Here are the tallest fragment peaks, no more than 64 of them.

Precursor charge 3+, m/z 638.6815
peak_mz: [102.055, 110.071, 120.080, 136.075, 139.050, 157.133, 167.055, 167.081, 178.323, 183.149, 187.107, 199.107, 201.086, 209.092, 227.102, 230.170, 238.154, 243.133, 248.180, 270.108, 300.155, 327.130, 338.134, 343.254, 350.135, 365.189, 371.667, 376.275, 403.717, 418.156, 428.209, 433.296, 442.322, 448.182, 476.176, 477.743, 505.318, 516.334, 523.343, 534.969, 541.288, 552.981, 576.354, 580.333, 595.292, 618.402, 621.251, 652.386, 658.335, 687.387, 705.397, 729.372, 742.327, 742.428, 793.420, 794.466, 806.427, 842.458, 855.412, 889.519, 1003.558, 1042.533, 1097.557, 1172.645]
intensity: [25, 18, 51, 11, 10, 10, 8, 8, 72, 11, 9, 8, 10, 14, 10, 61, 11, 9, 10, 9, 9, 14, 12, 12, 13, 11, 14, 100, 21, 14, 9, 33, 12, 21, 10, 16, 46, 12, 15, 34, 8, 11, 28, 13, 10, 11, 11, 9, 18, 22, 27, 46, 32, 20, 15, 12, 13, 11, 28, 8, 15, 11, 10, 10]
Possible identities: {"[TMT6plex]-YSDM[Oxidation]IVAAIQ[Deamidated]AEK[TMT6plex]": "confident, 99%"}
Modified residues: a TMT 6/10/11-plex tag on the N-terminus, oxidation on M4, deamidation on Q10 and a TMT 6/10/11-plex tag on K13 | Formula: C79[13C]8H142N16[15N]2O27S | Calculated mass: 1913.0222 Da | Error: +0.3 ppm | Neutral mass: 1913.023 Da | Residues whose order the peaks leave open: Y1-D3, V6-A7, A8-I9
Peak labels:
ion	m/z
E immonium	102.055
Y immonium	136.075
whole tag	230.170
y1+	376.275
y2+	505.318
y3+	576.354
b3+	595.292
y4-H2O+	687.387
y4+	705.397
b4+	742.327
b5+	855.412
y6+	889.519

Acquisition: The sample under study is from Mus musculus. Conditions of this sample: strain: C57BL/6J; material: quadriceps muscle; extract: TiO2 phosphopeptide enrichment (acetyl-lysine flow-through); sex: female; mixed groups: young, aged, aged + Corylin, pooled reference. For digestion, trypsin was used. The mass spectrometer used for acquisition was Orbitrap Fusion Lumos.